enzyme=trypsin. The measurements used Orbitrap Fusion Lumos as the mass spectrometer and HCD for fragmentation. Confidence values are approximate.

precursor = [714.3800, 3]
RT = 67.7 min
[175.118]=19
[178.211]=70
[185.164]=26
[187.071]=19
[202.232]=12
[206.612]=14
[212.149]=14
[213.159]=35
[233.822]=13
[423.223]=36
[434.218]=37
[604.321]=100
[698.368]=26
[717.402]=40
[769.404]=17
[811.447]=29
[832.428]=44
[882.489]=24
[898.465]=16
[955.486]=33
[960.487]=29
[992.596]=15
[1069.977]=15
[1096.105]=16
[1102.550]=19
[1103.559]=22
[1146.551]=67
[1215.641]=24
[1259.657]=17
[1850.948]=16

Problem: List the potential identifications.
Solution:
* LTDSPAILAIGEQDLGLQMR - confident, 99%

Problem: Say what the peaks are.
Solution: 175.118 = y1 | 187.071 = int(GE) | 434.218 = y3 | 604.321 = y5 | 698.368 = b7 | 717.402 = y6 | 811.447 = b8 | 832.428 = y7 | 882.489 = b9 | 955.486 = y18-NH3++ | 960.487 = y8 | 1146.551 = y10

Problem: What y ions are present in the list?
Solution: y1, y3, y5, y6, y7, y8 and y10.

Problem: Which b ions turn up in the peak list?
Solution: b7, b8 and b9.

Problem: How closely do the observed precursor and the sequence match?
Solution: The error is -0.8 ppm, given a calculated m/z of 714.3805.

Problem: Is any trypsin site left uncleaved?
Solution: The peptide contains none.